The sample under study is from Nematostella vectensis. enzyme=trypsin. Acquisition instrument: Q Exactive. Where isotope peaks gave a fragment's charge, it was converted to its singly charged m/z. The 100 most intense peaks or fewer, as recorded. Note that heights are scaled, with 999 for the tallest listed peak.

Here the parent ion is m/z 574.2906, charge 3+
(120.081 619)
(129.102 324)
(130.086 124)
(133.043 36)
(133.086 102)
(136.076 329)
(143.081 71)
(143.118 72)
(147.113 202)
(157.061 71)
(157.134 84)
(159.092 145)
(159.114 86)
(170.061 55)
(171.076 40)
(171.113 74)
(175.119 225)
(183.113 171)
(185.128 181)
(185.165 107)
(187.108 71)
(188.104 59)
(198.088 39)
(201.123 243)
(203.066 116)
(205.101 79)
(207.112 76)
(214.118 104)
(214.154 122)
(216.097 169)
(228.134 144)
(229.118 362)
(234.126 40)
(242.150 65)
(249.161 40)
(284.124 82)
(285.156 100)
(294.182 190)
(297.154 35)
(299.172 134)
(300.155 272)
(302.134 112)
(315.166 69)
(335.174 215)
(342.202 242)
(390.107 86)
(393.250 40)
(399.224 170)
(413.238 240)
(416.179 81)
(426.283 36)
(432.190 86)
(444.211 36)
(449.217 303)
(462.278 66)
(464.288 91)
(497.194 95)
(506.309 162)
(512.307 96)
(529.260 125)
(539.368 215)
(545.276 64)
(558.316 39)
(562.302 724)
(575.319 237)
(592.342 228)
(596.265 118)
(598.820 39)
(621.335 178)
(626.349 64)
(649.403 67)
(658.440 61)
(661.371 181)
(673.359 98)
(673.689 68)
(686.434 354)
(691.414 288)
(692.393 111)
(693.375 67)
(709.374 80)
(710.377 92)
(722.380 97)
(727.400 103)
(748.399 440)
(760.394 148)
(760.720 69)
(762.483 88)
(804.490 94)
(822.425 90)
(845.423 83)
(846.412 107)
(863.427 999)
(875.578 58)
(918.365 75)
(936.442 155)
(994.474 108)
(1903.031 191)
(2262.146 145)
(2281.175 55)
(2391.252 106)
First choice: LDLAVNTMDSVLNGMK
Estimated confidence: 0.99
Competing matches: none
Calculated monoisotopic mass: 1719.8535 Da; Matched intensity: 43%; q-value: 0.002; Measured neutral mass: 1719.850 Da; Cleavage: one end was not made by the enzyme; Residues the ladder does not order: L1-D2, G14-M15
Fragment matches: 863.427 y8, 562.302 y5, 748.399 y7, 229.118 b2, 129.102 y1-H2O, 449.217 y4, 300.155 int. DLA, 201.123 a2, 342.202 b3, 413.238 b4, 335.174 y3, 147.113 y1, 661.371 y6, 399.224 int. DLAV, 130.086 y1-NH3, 302.134 int. DSV, 994.474 y9, 846.412 y8-NH3, 727.400 b7, 285.156 int. AVN, 512.307 b5, 710.377 b7-NH3, 432.190 y4-NH3, 845.423 y8-H2O, 284.124 int. DSV-H2O, 315.166 int. VNT, 545.276 y5-NH3, 626.349 b6, 297.154 int. VNT-H2O